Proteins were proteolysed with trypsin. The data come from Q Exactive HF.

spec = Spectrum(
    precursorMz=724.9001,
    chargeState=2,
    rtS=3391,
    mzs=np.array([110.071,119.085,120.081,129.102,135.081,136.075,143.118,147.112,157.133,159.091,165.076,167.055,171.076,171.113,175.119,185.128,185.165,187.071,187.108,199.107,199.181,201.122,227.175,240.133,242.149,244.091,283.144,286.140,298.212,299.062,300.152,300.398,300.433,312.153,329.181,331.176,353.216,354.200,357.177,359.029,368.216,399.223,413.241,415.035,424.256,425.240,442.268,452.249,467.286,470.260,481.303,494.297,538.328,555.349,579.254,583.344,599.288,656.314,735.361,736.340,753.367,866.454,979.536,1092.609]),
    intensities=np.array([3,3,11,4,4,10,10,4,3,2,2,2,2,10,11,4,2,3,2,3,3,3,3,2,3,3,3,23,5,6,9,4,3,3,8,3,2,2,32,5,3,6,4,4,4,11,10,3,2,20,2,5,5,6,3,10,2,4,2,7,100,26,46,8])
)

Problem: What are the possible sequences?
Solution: GLDAILIPGGFGYR
Match confidence: high

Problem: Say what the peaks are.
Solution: 753.367 = y7, 979.536 = y9, 357.177 = b4, 866.454 = y8, 286.140 = b3, 470.260 = b5, 120.081 = F immonium, 175.119 = y1, 171.113 = b2, 136.075 = Y immonium, 143.118 = a2, 583.344 = b6, 442.268 = a5, 1092.609 = y10, 329.181 = a4, 736.340 = y7-17, 555.349 = a6, 298.212 = int. AIL, 185.128 = int. AI, 413.241 = int. LDAI, 656.314 = y6, 157.133 = int. AI-28, 227.175 = int. IL, 452.249 = b5-18, 199.181 = int. IL-28, 579.254 = int. PGGFGY, 187.071 = int. DA, 599.288 = y5

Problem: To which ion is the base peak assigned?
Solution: m/z: 753.367 | Ion: y7 | Description: the last 7 residues (PGGFGYR), charge 1+

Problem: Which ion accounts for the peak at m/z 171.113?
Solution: Ion: b2. m/z: 171.113. Corresponds to the first 2 residues (GL), charge 1+.